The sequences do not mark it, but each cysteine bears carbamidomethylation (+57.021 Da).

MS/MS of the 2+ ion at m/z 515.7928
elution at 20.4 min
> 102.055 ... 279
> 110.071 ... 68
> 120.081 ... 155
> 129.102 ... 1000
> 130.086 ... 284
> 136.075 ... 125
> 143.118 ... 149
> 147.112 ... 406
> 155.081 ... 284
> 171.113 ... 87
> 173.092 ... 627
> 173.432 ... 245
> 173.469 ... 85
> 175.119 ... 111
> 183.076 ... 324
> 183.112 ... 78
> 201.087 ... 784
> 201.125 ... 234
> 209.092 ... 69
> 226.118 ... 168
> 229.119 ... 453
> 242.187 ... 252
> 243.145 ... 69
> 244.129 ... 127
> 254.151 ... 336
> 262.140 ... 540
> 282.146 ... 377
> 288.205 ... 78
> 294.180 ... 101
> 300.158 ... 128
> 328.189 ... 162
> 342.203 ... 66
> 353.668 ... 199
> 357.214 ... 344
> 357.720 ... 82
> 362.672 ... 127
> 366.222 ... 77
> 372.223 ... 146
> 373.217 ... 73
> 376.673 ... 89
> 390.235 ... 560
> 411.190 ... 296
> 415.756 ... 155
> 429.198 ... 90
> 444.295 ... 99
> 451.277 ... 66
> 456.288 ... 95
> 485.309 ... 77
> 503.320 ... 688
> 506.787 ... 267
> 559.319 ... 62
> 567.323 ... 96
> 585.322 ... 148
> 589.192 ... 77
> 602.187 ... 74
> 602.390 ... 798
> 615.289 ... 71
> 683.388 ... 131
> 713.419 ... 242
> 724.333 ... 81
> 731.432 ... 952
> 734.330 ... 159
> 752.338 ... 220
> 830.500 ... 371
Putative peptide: EAVEVLKDK [firm]
PTMs: none
Chemical formula: C45H79N11O16
Calculated monoisotopic mass: 1029.5706 Da
Precursor error: +0.4 ppm
Backbone bonds with an ion: 8 of 8
Protein match: Chaperonin GroEL (groEL, Q8R5X7)
Species: Fusobacterium nucleatum
Observed mass: 1029.571 Da
Peak assignments: 129.102 -> y1-H2O, 731.432 -> y6, 602.390 -> y5, 201.087 -> b2, 503.320 -> y4, 173.092 -> a2, 390.235 -> y3, 262.140 -> y2, 229.119 -> VE internal, 147.112 -> y1, 282.146 -> b3-H2O, 830.500 -> y7, 357.214 -> y6-H2O++, 183.076 -> b2-H2O, 411.190 -> b4-H2O, 130.086 -> y1-NH3, 102.055 -> a1, 506.787 -> prec-H2O++, 242.187 -> LK internal, 713.419 -> y6-H2O, 201.125 -> VE-CO internal, 328.189 -> VEV internal, 415.756 -> y7++, 143.118 -> AV-CO internal, 372.223 -> y3-H2O, 300.158 -> b3, 244.129 -> y2-H2O, 429.198 -> b4, 171.113 -> AV internal, 366.222 -> y6++, 485.309 -> y4-H2O, 451.277 -> y8++, 342.203 -> EVL internal

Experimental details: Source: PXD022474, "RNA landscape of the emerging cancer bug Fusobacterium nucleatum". Species of origin: Fusobacterium nucleatum subsp. nucleatum ATCC 23726. Recorded for this sample: strain: ATCC 23726. Proteins were cut into peptides with trypsin. Spectra were recorded on Orbitrap Fusion using HCD fragmentation.